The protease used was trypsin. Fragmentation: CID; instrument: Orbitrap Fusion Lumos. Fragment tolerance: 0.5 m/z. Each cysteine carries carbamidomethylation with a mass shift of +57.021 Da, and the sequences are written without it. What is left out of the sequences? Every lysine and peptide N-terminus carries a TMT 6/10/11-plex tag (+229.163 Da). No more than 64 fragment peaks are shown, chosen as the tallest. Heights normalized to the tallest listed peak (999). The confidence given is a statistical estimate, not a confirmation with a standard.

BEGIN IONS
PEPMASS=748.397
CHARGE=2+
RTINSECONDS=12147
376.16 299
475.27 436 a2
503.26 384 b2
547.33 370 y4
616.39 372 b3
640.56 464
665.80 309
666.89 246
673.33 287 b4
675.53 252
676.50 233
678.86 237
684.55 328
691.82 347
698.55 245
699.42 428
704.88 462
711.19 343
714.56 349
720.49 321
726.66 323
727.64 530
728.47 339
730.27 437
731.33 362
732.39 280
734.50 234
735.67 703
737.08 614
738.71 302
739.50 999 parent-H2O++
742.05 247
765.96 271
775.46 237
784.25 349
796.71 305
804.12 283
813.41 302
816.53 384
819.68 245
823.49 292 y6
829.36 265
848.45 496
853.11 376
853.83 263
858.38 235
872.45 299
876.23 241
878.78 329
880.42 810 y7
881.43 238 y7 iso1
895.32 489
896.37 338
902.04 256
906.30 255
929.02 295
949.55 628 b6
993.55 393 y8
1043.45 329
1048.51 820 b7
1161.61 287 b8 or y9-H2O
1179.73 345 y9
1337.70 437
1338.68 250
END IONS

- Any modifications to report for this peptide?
  Nope.

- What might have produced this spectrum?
  #1 SWLGFEVLCR	confident

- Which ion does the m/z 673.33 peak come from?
  The ion at m/z 673.33 is b4, corresponding to the first 4 residues (SWLG), charge 1+.

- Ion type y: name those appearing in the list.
  y4, y6, y7, y8 and y9.

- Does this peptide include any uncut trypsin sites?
  The peptide contains none.